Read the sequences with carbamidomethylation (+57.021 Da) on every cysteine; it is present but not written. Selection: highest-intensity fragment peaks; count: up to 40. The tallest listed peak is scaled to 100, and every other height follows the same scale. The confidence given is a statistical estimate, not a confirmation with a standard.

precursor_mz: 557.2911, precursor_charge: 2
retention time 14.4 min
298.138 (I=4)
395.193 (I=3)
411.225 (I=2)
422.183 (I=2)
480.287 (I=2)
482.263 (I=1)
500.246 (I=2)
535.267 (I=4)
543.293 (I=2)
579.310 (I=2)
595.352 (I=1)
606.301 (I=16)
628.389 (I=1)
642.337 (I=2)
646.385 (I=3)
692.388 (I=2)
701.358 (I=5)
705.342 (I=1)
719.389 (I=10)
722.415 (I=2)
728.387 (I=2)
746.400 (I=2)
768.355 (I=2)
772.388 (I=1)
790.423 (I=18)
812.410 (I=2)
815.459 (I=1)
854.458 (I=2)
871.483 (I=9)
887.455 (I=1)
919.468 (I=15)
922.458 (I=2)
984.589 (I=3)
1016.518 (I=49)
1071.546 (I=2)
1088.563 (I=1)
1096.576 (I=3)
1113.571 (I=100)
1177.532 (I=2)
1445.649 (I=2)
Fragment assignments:
- y3 +CSR, 422.183
- y4 +L, 535.267
- y5 +A, 606.301
- y6 +I, 719.389
- y7 +A, 790.423
- y8 +E, 919.468
- y9 +P, 1016.518
- b4, 395.193
- b6 +IA, 579.310
- b7 +L, 692.388
- y9-17^2+, 500.246
- precursor, 1113.571
- PEA internal, 298.138
- PEAI internal, 411.225
- PEAIA internal, 482.263
Proposed peptides:
#1 PPEAIALCSR (confidence 99%)
Mods: only the fixed ones | Chemical formula: C47H80N14O15S | Theoretical neutral mass: 1112.5648 Da | Mass error: +2.5 ppm | Bond coverage: 7 of 9 | From protein: Glycogen synthase kinase-3 beta (Gsk3b, Q9WV60) | Protein's organism: Mus musculus | Observed mass: 1112.568 Da | Termini: one end was not made by the enzyme | Residues whose order the peaks leave open: C8-R10

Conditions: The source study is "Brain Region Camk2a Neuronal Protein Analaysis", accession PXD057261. Material from Mus musculus was analysed. Camk2a+ excitatory neurons in mice were labelled in vivo with a cell-type-specific BONCAT tool (mutant PheRS expressed under Camk2a-Cre), brain regions were dissected, and labelled nascent proteins were enriched and analysed by LC-MS. These runs compare cortex from a BONCAT transgenic mouse with a wild-type background control to identify labelled neuronal proteins. Conditions of this sample: extract: BONCAT-labelled protein enrichment (DBCO beads). Cleavage enzyme: trypsin. Spectra from timsTOF Pro.